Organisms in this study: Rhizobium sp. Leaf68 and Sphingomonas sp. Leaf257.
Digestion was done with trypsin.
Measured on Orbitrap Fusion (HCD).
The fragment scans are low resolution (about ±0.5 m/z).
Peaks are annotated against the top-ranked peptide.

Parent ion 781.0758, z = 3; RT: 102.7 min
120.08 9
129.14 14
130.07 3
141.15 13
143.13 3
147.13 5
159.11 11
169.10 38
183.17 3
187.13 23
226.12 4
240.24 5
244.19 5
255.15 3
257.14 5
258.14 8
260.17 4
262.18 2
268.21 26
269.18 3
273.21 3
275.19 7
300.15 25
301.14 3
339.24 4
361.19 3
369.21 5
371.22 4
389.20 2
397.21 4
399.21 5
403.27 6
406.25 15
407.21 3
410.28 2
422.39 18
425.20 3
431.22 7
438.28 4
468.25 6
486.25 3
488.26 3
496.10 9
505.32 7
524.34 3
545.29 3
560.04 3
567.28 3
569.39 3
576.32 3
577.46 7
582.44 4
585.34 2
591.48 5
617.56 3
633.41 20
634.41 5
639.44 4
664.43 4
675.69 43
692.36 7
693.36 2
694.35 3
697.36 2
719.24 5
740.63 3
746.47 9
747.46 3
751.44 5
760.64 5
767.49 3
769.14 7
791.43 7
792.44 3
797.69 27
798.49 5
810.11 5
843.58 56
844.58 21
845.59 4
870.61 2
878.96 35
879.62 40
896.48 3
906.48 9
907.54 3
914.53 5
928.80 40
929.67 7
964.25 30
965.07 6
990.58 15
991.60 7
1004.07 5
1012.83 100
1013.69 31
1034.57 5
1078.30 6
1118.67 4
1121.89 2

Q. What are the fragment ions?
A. 147.13 (y1), 275.19 (y2), 406.25 (y3), 505.32 (y4), 576.32 (y5), 633.41 (y6), 746.47 (y7), 843.58 (y8), 422.39 (y8^2+), 990.58 (y9), 496.10 (y9^2+), 1118.67 (y10), 797.69 (y15^2+), 878.96 (y16^2+), 928.80 (y17^2+), 964.25 (y18^2+), 1012.83 (y19^2+), 675.69 (y19^3+), 187.13 (b2), 486.25 (b5), 585.34 (b6), 129.14 (y1-H2O), 258.14 (y2-NH3), 389.20 (y3-NH3), 169.10 (b2-H2O), 300.15 (b3-H2O), 397.21 (b4-H2O), 468.25 (b5-H2O), 159.11 (a2), 120.08 (imm F), 407.21 (y3 isotope), 634.41 (y6 isotope), 747.46 (y7 isotope), 844.58 (y8 isotope)

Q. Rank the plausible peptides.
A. VSMPAVYGGFVDKFPLGAVMQK [confident, 99%]

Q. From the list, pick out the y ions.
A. y1, y2, y3, y4, y5, y6, y7, y8, y9, y10, y15, y16, y17, y18 and y19.

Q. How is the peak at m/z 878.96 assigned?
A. Ion y16^2+ is the peak at m/z 878.96: the last 16 residues (YGGFVDKFPLGAVMQK), charge 2+.

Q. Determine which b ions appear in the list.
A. b2, b5 and b6.